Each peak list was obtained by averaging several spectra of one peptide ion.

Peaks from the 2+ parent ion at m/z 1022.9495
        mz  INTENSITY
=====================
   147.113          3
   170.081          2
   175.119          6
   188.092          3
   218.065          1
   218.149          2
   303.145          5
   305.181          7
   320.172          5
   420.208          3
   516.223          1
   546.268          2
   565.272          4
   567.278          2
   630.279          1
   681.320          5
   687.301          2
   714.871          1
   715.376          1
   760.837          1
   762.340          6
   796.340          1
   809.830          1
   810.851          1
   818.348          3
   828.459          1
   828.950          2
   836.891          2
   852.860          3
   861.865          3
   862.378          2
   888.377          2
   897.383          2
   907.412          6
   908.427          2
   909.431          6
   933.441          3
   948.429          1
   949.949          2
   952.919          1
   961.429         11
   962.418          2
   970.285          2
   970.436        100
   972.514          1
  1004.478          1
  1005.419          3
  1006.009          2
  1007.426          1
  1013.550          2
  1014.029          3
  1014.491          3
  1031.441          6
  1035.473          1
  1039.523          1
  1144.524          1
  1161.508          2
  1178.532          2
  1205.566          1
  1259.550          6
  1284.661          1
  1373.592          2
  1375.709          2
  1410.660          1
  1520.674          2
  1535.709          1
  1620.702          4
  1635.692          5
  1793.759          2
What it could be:
1. YRPETDM[Carbamidomethyl]ADLDNFDSAK | very likely, 90%
2. YRPETDMAD[Carbamidomethyl]LDNFDSAK | long shot, 5%
Calculated mass: 2043.8844 Da | From protein: Lysine--tRNA ligase (lysS, P0A8N3) | Location: 336-352 | Organism: Escherichia coli | Order not shown by the fragments: Y1-R2, P3-E4, T5-D6, M7-D9
Interpreted peaks for the leading candidate: 147.11 y1, 218.15 y2, 305.18 y3, 420.21 y4, 567.28 y5, 681.32 y6, 796.34 y7, 909.43 y8, 320.17 b2, 546.27 b4, 762.34 b6, 1007.43 y9-NH3, 303.15 b2-NH3

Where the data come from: organism=Escherichia coli. The spectra were recorded with HCD fragmentation.